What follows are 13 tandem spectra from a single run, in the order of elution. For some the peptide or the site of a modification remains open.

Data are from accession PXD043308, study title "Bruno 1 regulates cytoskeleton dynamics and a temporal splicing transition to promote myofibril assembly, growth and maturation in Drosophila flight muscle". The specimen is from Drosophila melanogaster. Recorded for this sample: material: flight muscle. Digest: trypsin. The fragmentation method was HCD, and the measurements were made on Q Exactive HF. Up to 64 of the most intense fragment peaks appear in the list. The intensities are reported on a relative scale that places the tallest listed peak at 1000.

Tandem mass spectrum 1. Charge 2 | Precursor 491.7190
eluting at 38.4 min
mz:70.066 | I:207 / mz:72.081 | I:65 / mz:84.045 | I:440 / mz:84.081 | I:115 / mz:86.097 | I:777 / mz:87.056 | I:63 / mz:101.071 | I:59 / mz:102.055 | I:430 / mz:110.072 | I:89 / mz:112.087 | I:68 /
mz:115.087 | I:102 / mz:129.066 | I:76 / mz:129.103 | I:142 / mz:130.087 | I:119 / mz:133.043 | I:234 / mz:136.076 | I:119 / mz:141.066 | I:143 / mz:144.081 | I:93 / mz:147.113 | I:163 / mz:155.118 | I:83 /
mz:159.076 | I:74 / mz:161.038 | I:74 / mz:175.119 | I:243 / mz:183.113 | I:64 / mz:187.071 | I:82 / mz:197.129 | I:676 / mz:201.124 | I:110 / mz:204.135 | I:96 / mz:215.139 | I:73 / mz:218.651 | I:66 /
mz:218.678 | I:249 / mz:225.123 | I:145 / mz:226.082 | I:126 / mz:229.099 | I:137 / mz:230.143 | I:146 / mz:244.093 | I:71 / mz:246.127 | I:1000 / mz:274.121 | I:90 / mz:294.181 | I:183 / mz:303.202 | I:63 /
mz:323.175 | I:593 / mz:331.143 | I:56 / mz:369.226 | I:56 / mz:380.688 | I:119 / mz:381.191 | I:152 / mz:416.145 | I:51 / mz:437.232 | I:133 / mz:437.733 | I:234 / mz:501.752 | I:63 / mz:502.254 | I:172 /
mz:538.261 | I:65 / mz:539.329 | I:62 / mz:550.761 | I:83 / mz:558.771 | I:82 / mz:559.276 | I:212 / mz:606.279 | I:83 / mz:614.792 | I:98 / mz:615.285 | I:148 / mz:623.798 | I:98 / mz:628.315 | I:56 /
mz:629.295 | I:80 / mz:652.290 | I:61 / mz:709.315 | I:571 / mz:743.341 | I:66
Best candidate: C(+57.02)LGGGDEFK
Certainty: 70%
Precursor neutral mass: 981.423 Da
Interpreted peaks:
* 246.127 = a2
* 86.097 = L/I immonium
* 709.315 = y7
* 84.045 = E-H2O immonium
* 102.055 = E immonium
* 133.043 = a1
* 294.181 = y2
* 147.113 = y1
* 129.103 = y1-H2O
* 130.087 = y1-NH3
* 84.081 = K-NH3 immonium
* 274.121 = b2
* 652.290 = y6
* 331.143 = b3

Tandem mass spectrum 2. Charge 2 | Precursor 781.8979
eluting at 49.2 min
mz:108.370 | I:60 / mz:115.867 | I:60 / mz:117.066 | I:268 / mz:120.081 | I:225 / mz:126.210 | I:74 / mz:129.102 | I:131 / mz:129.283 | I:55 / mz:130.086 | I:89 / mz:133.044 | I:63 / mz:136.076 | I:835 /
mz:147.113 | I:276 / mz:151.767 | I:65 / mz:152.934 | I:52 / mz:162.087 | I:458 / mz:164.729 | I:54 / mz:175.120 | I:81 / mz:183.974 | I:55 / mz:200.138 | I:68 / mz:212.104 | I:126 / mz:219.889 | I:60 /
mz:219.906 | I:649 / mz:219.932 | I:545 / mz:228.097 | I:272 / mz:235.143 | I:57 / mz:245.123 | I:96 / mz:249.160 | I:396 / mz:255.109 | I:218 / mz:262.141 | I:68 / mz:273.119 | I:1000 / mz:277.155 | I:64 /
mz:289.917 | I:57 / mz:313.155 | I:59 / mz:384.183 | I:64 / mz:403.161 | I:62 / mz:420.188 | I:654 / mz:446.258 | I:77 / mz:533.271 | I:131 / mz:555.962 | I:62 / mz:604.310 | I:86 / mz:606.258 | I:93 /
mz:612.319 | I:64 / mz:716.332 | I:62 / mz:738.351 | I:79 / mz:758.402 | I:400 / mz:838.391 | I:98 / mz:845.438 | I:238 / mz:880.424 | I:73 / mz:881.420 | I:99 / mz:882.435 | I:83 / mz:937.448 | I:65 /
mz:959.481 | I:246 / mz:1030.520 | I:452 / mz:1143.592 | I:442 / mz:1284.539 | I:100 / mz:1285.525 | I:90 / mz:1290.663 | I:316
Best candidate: (+57.02)-SQFLANSPNTALDK
Certainty: 70%
Precursor neutral mass: 1561.781 Da
Interpreted peaks:
* 273.119 = b2
* 420.188 = b3
* 1030.520 = y10
* 1143.592 = y11
* 758.402 = y7
* 1290.663 = y12
* 147.113 = y1
* 117.066 = a1
* 959.481 = y9
* 845.438 = y8
* 120.081 = F immonium
* 255.109 = b2-H2O
* 129.102 = y1-H2O
* 533.271 = b4
* 212.104 = int(PN)
* 245.123 = a2
* 130.086 = y1-NH3
* 604.310 = b5
* 446.258 = y4
* 262.141 = y2
* 403.161 = b3-NH3

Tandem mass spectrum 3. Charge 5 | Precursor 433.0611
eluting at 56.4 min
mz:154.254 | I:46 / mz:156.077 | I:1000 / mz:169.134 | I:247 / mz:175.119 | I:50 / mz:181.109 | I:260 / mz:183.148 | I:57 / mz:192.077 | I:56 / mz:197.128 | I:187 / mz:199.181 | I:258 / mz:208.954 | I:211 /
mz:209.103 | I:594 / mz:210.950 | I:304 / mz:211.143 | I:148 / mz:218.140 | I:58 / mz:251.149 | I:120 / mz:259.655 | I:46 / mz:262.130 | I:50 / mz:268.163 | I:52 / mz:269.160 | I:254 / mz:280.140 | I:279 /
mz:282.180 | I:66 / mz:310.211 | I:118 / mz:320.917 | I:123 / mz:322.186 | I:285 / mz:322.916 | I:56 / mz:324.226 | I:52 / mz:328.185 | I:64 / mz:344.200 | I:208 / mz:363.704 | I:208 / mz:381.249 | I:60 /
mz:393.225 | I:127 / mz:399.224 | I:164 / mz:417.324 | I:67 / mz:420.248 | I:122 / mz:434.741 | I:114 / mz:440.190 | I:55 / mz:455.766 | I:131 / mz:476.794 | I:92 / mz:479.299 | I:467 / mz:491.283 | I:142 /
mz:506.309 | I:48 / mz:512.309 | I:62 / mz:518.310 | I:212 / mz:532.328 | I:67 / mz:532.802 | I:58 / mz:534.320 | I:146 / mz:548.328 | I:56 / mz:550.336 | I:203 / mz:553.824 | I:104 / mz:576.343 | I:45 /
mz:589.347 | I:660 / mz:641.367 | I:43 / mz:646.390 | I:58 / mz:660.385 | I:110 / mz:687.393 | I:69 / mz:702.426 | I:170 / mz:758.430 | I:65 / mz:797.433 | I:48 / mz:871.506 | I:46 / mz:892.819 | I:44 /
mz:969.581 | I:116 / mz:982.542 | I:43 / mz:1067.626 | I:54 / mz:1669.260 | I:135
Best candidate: IIAHAPVLHAAPVLAHAPLLH
Certainty: 99%
Formula: C103H165N29O22
Share of listed intensity explained: 55%
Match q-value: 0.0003
Source protein: GEO11286p1 (CG7072, Q5U126)
Precursor neutral mass: 2160.269 Da
Interpreted peaks:
* 156.077 = y1
* 589.347 = int(PVLHAA)
* 479.299 = y4
* 322.186 = int(IAH)
* 280.140 = int(AHA)
* 199.181 = a2
* 269.160 = y2
* 518.310 = int(PVLHA)
* 344.200 = y6++
* 550.336 = y5
* 702.426 = b7
* 534.320 = y10++
* 393.225 = int(IAHA)
* 251.149 = y2-H2O
* 310.211 = int(PVL)
* 476.794 = b9++
* 687.393 = y6
* 282.180 = int(APL)
* 758.430 = y7
* 512.309 = b10++
* 381.249 = int(APVL)
* 218.140 = b4++
* 1067.626 = y10
* 268.163 = int(APV)
* 324.226 = int(PLL)
* 506.309 = b5
* 871.506 = y8
* 576.343 = y17+++

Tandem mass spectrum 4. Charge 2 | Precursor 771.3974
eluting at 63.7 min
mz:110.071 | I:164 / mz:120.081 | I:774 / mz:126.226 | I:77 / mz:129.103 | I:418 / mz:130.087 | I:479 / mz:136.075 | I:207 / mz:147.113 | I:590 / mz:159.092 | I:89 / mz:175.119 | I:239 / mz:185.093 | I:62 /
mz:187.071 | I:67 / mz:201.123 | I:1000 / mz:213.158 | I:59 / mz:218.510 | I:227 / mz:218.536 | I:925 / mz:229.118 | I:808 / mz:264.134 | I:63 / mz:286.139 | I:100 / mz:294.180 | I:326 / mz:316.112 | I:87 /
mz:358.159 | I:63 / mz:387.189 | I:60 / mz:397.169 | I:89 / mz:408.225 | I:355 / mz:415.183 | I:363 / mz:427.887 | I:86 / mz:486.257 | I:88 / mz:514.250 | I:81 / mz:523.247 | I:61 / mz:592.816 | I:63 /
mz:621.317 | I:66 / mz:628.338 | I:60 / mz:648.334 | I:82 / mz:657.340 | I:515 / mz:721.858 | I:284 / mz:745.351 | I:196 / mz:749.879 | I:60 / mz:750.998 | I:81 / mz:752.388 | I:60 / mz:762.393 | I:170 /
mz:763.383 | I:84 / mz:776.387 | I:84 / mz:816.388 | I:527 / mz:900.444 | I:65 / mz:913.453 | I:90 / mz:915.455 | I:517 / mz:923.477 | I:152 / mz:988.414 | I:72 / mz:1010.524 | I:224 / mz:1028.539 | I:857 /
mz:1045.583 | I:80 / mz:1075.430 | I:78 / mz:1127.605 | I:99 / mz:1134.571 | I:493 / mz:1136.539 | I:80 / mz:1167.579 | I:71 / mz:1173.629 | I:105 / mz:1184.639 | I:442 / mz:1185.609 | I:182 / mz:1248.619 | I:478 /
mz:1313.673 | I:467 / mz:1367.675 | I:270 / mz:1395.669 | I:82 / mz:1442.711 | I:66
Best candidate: VEEGVLVATVDNFK + a sodium ion in place of a proton (+21.982 Da) (site open)
Certainty: 90%
Source protein: Protein disulfide-isomerase (Pdi, P54399)
Precursor neutral mass: 1540.780 Da
Interpreted peaks:
* 201.123 = a2
* 1028.539 = y9
* 229.118 = b2
* 120.081 = F immonium
* 147.113 = y1
* 816.388 = y7
* 915.455 = y8
* 657.340 = y12++
* 1134.571 = b11
* 130.087 = y1-NH3
* 1248.619 = b12
* 1313.673 = y12
* 1184.639 = y11
* 129.103 = y1-H2O
* 415.183 = b4
* 408.225 = y3
* 294.180 = y2
* 721.858 = y13++
* 1367.675 = a13
* 1010.524 = y9-H2O
* 745.351 = y6
* 762.393 = parent-H2O++
* 286.139 = int(EGV)
* 1127.605 = y10
* 397.169 = b4-H2O
* 486.257 = a5
* 316.112 = int(EEG)
* 648.334 = y12-H2O++
* 1395.669 = b13
* 514.250 = b5
* 187.071 = int(EG)
* 1442.711 = y13
* 358.159 = b3
* 592.816 = y11++
* 387.189 = a4
* 213.158 = int(VL)

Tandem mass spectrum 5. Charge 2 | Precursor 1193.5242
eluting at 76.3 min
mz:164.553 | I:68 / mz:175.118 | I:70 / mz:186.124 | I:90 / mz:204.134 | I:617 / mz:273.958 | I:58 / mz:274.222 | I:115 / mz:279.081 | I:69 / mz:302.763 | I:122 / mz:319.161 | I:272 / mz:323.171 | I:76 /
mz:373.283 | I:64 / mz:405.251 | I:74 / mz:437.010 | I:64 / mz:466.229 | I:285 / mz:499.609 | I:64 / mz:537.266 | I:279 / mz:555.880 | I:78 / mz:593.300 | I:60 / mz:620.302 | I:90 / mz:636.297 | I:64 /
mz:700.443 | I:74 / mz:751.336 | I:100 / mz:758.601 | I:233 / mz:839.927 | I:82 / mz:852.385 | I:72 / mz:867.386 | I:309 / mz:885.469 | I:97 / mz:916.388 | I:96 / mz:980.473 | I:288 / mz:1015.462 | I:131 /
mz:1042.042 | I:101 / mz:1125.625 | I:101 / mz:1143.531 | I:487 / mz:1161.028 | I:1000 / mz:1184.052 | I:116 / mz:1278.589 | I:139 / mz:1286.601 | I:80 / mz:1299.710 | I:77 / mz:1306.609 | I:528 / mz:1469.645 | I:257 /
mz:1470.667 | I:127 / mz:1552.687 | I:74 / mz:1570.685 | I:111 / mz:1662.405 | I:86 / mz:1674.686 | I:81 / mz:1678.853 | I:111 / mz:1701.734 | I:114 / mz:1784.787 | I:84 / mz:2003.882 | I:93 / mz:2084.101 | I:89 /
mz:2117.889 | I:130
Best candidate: DRTTYTELYYYTMM(+15.99)AFDGK with an M+1 precursor
Certainty: 85%
Lower-ranked matches: DRTTYTELYYYTM(+15.99)MAFDGK with an M+1 precursor, probability 15%
The peaks do not settle the modification site.
Formula: C107H153N23O35S2
Share of listed intensity explained: 63%
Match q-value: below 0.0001
Precursor neutral mass: 2385.034 Da (M+1 peak)
Interpreted peaks, taking the likeliest candidate:
* 1161.028 = parent-CH4SO++
* 204.134 = y2
* 1306.609 = b10
* 1143.531 = b9
* 867.386 = b7
* 980.473 = b8
* 466.229 = y4
* 537.266 = y5
* 319.161 = y3
* 1469.645 = b11
* 1701.734 = b13
* 1570.685 = b12
* 916.388 = y8
* 620.302 = y6-CH4SO
* 186.124 = y2-H2O
* 1784.787 = b14-CH4SO
* 1552.687 = b12-H2O
* 852.385 = y8-CH4SO
* 279.081 = int(MM(+15.99))

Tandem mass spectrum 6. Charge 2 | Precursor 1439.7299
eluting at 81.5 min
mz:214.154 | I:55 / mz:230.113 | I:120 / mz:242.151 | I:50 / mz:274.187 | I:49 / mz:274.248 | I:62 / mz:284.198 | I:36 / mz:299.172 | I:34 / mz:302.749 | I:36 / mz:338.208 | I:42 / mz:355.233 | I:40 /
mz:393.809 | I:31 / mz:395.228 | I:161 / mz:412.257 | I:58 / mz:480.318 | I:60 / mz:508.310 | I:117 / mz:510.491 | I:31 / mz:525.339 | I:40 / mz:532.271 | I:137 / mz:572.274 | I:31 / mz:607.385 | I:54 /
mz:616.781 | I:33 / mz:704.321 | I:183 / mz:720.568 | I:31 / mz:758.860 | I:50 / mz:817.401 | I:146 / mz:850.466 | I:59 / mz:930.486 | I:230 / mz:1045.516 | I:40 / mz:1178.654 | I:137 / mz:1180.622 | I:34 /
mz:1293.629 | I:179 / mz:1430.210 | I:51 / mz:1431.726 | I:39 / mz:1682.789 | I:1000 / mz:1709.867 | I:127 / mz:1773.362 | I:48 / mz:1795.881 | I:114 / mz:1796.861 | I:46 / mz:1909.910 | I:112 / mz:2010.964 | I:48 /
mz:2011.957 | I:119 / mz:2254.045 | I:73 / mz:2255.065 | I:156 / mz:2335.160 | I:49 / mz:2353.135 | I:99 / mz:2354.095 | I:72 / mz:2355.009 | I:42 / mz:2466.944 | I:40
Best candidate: QLIGIVNETNLPYETFDILGDEEVR with an M+1 precursor
Certainty: 95%
Formula: C128H201N31O44
Share of listed intensity explained: 78%
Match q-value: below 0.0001
Source protein: LD40224p (Grx3, Q9VJZ6)
Precursor neutral mass: 2877.445 Da (M+1 peak)
Interpreted peaks:
* 1682.789 = y14
* 930.486 = y8
* 704.321 = y6
* 1293.629 = y11
* 395.228 = b4-NH3
* 2255.065 = y19 13C
* 817.401 = y7
* 532.271 = y4
* 1178.654 = b11-NH3
* 2011.957 = y17 13C
* 508.310 = b5-NH3
* 1795.881 = y15
* 1909.910 = y16
* 2353.135 = y20
* 2254.045 = y19
* 850.466 = b8-NH3
* 412.257 = b4
* 214.154 = a2
* 607.385 = b6-NH3
* 1430.210 = parent-H2O++
* 242.151 = b2
* 274.187 = y2
* 2010.964 = y17
* 338.208 = b3-NH3
* 355.233 = b3
* 1045.516 = y9
* 525.339 = b5
* 284.198 = int(LIG)

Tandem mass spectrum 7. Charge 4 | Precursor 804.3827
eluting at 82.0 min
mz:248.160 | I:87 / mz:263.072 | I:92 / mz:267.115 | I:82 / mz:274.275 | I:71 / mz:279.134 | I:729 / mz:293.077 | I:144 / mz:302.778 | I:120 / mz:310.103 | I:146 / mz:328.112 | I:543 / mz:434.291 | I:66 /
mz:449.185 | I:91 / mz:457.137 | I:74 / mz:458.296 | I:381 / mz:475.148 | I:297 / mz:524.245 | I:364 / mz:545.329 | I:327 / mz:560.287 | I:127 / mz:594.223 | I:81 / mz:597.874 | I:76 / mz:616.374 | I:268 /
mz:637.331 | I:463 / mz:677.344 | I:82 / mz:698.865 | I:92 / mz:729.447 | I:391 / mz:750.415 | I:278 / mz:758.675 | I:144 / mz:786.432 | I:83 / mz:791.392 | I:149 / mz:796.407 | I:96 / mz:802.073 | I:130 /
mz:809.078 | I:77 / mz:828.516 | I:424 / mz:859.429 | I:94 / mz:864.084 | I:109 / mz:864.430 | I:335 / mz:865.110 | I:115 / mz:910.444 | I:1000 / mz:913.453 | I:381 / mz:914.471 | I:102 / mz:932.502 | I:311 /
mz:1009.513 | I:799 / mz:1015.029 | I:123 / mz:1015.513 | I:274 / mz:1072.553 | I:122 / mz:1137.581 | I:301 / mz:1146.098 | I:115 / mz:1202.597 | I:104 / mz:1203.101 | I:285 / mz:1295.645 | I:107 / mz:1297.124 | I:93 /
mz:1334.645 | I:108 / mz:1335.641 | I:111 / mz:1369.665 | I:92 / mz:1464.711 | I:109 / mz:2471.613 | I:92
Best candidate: DPDM(+15.99)FWDFLTLRPESAHQVC(+57.02)ILFSDR with an M+3 precursor
Certainty: 90%
Formula: C144H211N37O43S2
Share of listed intensity explained: 45%
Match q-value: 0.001
Source protein: Catalase (Cat, P17336)
Precursor neutral mass: 3213.502 Da (M+3 peak)
Interpreted peaks:
* 910.444 = y7
* 1009.513 = y8
* 328.112 = b3
* 637.331 = y5
* 524.245 = y4
* 1137.581 = y9
* 475.148 = b4
* 1203.101 = y20++ 13C
* 750.415 = y6
* 310.103 = b3-H2O
* 802.073 = y20+++
* 560.287 = y9-H2O++
* 1015.029 = y17++
* 1335.641 = b22-H2O++
* 1295.645 = y21++
* 1202.597 = y20++
* 449.185 = int(FWD)
* 457.137 = b4-H2O

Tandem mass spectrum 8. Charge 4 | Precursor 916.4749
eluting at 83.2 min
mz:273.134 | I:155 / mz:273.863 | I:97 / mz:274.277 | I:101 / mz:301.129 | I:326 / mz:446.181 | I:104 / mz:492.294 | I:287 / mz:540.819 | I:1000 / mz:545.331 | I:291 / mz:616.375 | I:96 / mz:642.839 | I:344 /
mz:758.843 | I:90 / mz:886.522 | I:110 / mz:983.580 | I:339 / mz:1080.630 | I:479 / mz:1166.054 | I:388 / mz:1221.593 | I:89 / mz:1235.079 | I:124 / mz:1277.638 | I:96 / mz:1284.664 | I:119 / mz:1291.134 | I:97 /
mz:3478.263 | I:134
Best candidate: HYYWYLTNEGIEELRSYLHLPPEIVPSTLK with an M+2 precursor
Certainty: 55%
Precursor neutral mass: 3661.870 Da (M+2 peak)
Interpreted peaks:
* 540.819 = y10++
* 1080.630 = y10
* 1166.054 = b18++
* 983.580 = y9
* 301.129 = b2
* 545.331 = y5
* 492.294 = y9++
* 273.134 = a2
* 886.522 = y8
* 446.181 = b3-H2O
* 1291.134 = b20++

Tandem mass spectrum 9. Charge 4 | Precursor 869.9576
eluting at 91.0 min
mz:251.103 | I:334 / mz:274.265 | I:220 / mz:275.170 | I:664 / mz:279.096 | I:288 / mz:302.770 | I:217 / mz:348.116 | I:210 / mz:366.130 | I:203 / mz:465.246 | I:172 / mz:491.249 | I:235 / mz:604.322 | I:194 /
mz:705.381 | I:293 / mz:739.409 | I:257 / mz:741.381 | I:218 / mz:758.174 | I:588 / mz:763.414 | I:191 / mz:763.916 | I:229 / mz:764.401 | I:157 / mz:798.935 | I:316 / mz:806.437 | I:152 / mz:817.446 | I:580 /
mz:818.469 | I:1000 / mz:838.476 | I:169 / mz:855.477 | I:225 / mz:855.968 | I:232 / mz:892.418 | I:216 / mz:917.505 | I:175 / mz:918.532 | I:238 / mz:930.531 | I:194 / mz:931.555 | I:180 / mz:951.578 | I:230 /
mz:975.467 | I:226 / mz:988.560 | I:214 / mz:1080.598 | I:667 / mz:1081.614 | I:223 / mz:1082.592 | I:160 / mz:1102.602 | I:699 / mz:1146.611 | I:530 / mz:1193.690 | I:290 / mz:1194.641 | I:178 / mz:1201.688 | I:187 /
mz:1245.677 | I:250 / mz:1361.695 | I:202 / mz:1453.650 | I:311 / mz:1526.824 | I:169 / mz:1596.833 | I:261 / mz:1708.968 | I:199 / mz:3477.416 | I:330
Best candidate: YDSIYIHPSTFELSLLASGSTIELVDHLVAGK with an M+1 precursor
Certainty: 90%
Formula: C159H247N37O50
Share of listed intensity explained: 40%
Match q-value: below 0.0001
Precursor neutral mass: 3475.801 Da (M+1 peak)
Interpreted peaks:
* 1080.598 = y10
* 275.170 = y3
* 251.103 = a2
* 798.935 = y16++
* 1453.650 = b12
* 1193.690 = y11
* 279.096 = b2
* 1596.833 = y16
* 739.409 = y7
* 491.249 = int(TFEL)
* 951.578 = y9
* 763.916 = y15++ 13C
* 855.477 = y17++
* 892.418 = b7
* 348.116 = b3-H2O
* 366.130 = b3
* 763.414 = y15++
* 465.246 = int(LVDH)
* 838.476 = y8

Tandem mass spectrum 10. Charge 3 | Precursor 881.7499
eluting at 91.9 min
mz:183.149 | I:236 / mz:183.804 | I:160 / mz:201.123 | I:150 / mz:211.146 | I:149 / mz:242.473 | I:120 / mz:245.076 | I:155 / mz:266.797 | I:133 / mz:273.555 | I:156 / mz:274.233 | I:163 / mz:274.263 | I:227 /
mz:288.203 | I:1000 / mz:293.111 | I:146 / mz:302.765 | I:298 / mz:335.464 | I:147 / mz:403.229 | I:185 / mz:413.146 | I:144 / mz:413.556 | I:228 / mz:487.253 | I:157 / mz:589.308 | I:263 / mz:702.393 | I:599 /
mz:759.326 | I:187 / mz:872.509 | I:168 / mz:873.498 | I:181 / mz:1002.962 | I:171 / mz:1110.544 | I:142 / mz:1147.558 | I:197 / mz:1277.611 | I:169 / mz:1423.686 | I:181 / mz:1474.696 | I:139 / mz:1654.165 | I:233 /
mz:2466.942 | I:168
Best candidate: DMYEDELIPLFEN(+0.98)C(+57.02)GIIWDLR with an M+1 precursor
Certainty: 80%
Lower-ranked matches: DMYEDELIPLFENC(+57.02)GIIWDLR with an M+2 precursor, probability 10%
Deamidation and a 13C precursor both add about 1 Da.
Precursor neutral mass: 2642.228 Da (M+1 peak)
Interpreted peaks, taking the likeliest candidate:
* 288.203 = y2
* 702.393 = y5
* 589.308 = y4
* 1147.558 = y9
* 403.229 = y3
* 872.509 = y7
* 487.253 = int(PLFE)

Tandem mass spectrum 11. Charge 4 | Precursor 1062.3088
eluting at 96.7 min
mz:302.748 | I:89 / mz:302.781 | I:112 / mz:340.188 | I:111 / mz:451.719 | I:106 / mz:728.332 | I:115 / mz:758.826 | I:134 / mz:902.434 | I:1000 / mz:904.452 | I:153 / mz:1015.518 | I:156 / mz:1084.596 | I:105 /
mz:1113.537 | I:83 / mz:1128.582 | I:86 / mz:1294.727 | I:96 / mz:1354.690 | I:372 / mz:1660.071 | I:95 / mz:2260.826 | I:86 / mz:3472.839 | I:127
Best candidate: LLELLQESASPLGVGIEEVHFLLGSC(+57.02)VPELLPAQSSQER with an M+1 precursor
Certainty: 60%
Precursor neutral mass: 4245.206 Da (M+1 peak)
Interpreted peaks:
* 902.434 = y8
* 1354.690 = y12
* 1015.518 = y9
* 340.188 = int(PEL)
* 451.719 = y8++
* 1084.596 = b10
* 1294.727 = b12
* 1128.582 = y10

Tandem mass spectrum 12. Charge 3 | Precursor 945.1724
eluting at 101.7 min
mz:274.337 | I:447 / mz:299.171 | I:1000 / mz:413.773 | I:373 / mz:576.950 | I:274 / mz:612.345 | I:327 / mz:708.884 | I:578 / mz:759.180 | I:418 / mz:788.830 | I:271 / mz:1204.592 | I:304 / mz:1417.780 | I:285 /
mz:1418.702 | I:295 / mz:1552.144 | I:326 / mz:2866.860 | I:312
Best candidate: GIQLVAELIGSYGLDVVQAYMSHIQK with an M+1 precursor
Certainty: 60%
Precursor neutral mass: 2832.495 Da (M+1 peak)
Interpreted peaks:
* 299.171 = b3
* 612.345 = y5
* 1204.592 = y10
* 1418.702 = y12

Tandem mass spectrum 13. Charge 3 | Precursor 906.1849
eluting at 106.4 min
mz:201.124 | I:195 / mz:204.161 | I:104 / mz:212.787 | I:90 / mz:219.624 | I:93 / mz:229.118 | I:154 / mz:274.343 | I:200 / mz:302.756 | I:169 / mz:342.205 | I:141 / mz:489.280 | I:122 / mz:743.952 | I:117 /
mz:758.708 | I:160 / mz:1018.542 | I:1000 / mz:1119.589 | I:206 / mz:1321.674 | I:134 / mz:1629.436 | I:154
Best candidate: DLLLGSIAGIINVLTTTPFWVVNTR with an M+3 precursor
Certainty: 90%
Formula: C126H205N31O35
Share of listed intensity explained: 64%
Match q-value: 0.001
Source protein: RE36975p (PMP34, Q8IGS6)
Precursor neutral mass: 2715.533 Da (M+3 peak)
Interpreted peaks:
* 1018.542 = y8
* 1119.589 = y9
* 201.124 = a2
* 229.118 = b2
* 342.205 = b3
* 1321.674 = y11
* 489.280 = y4